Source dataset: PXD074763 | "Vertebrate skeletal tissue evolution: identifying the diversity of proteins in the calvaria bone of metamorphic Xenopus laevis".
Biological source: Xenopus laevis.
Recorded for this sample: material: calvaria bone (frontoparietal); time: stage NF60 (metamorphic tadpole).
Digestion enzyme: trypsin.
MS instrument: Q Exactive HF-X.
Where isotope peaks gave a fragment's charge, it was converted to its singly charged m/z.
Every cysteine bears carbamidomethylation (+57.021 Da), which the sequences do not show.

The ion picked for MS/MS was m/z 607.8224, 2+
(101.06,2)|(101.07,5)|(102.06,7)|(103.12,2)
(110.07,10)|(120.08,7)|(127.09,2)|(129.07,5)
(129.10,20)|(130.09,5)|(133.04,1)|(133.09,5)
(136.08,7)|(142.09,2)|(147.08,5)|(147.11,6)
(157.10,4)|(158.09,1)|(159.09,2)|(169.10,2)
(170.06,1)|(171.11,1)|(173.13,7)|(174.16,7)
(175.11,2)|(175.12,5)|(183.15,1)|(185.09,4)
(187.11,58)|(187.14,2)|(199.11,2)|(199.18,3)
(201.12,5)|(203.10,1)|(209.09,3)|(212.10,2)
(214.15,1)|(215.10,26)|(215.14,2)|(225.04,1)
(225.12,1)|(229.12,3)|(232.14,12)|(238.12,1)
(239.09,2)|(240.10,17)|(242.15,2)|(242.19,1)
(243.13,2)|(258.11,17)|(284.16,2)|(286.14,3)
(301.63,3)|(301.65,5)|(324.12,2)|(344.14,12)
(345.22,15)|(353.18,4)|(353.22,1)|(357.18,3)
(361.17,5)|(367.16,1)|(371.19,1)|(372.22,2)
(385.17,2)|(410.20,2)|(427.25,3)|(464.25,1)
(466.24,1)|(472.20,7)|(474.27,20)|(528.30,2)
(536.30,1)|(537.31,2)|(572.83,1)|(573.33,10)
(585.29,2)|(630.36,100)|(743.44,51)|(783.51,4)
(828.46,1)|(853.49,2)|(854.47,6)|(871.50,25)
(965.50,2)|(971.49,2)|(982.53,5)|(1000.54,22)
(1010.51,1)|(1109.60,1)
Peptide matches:
  DVEQLGVEIGR - very high, 99%
Mods: none | Theoretical neutral mass: 1213.6303 Da | Error: -0.0 ppm | Explained intensity: 77% | Cleavages seen: 9 of 10
Matched peaks: 101.07 [Q immonium] | 102.06 [E immonium] | 129.10 [internal GV-CO] | 157.10 [internal GV] | 158.09 [y1-NH3] | 171.11 [internal LG] | 175.12 [y1] | 187.11 [a2] | 201.12 [internal VE-CO] | 214.15 [internal QL-CO] | 215.10 [b2] | 215.14 [internal EI-CO] | 225.12 [internal EI-H2O] | 229.12 [internal VE] | 232.14 [y2] | 240.10 [internal EQ-H2O] | 242.15 [internal QL] | 243.13 [internal EI] | 258.11 [internal EQ] | 286.14 [internal GVE] | 344.14 [b3] | 345.22 [y3] | 353.18 [internal EQL-H2O] | 357.18 [internal VEQ] | 371.19 [internal EQL] | 372.22 [y7++] | 427.25 [y8-H2O++] | 472.20 [b4] | 474.27 [y4] | 573.33 [y5] | 585.29 [b5] | 630.36 [y6] | 743.44 [y7] | 853.49 [y8-H2O] | 854.47 [y8-NH3] | 871.50 [y8] | 965.50 [b9-H2O] | 982.53 [y9-H2O] | 1000.54 [y9]